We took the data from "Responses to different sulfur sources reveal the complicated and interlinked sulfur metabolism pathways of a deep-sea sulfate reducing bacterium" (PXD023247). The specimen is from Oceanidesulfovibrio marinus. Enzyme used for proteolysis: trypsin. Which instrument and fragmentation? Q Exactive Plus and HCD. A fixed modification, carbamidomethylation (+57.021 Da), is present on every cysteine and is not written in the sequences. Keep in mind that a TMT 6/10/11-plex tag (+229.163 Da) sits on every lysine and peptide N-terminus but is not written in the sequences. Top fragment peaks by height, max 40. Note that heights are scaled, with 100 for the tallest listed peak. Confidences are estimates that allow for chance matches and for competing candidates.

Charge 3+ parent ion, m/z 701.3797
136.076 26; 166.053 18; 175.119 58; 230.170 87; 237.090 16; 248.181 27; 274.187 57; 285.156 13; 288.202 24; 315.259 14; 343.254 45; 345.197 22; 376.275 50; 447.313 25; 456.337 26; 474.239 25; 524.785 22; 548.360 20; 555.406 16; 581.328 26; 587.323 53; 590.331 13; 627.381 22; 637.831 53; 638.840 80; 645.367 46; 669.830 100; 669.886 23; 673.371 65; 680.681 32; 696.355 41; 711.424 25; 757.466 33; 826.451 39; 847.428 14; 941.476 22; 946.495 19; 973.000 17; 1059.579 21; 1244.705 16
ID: LREEQYLN(deam)DYTAK [99%]
Elemental formula: C88[13C]8H150N20[15N]2O30; Explained intensity: 39%; Observed mass: 2101.117 Da
Ion assignments:
m/z 376.275: y1+
m/z 447.313: y2+
m/z 548.360: y3+
m/z 711.424: y4+
m/z 826.451: y5+
m/z 941.476: y6+
m/z 343.254: b1+
m/z 524.785: b6++
m/z 581.328: b7++
m/z 638.840: b8++
m/z 696.355: b9++
m/z 315.259: a1+
m/z 136.076: Y immonium
m/z 230.170: cleaved tag